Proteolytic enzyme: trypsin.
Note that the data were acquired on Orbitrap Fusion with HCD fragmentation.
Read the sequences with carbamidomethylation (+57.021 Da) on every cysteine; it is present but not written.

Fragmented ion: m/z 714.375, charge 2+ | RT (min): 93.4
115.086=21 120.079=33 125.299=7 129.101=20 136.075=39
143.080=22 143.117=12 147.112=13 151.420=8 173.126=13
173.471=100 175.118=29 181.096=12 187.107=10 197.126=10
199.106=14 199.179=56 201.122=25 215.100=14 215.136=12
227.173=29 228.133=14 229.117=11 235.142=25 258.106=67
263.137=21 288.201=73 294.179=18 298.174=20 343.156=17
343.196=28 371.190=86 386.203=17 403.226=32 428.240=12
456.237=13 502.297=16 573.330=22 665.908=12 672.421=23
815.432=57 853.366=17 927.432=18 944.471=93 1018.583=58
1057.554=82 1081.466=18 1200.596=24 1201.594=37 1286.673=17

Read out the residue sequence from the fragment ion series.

Precursor neutral mass is 1426.735 Da (m/z 714.375, charge state 2+).

y series, C-terminal end first, starting from the mass of water plus a proton (19.018):
y1 175.118: +156.100 = R
y2 288.201: +113.083 = L/I
y3 403.226: +115.025 = D
y4 502.297: +99.071 = V
y5 573.330: +71.033 = A
y7 815.432: +242.102 = perhaps N + Q (order unknown)
y8 944.471: +129.039 = E
y9 1057.554: +113.083 = L/I
Step from the last y ion to MH+: 370.19 = a stretch of undetermined residues

b series read N-terminus first; origin at a proton (1.007):
b ion 143.080: +142.073 = a mass that would fit A + A
b ion 258.106: +115.026 = D
b ion 371.190: +113.084 = L/I

These steps get as far as <gap 142.073>DLLE<gap 242.102>AVDLR, leaving the gaps open. L = Leu or Ile.

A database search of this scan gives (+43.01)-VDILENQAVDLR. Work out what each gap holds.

142.073 = (+43.01)-V (calculated 142.074)
242.102 = NQ (calculated 242.102)
Whole peptide: calculated 1426.742 Da, measured 1426.735.

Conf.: fairly high
Peak labels:
| m/z | ion |
|---|---|
| 175.118 | y1+ |
| 288.201 | y2+ |
| 403.226 | y3+ |
| 502.297 | y4+ |
| 573.330 | y5+ |
| 815.432 | y7+ |
| 944.471 | y8+ |
| 1057.554 | y9+ |
| 143.080 | b1+ |
| 258.106 | b2+ |
| 371.190 | b3+ |
| 386.203 | y3-NH3+ |
| 115.086 | a1+ |
| 343.196 | a3+ |
| 187.107 | internal VD-CO |
| 199.179 | internal IL-CO |
| 201.122 | internal DI-CO |
| 215.100 | internal VD |
| 227.173 | internal IL |
| 229.117 | internal DI |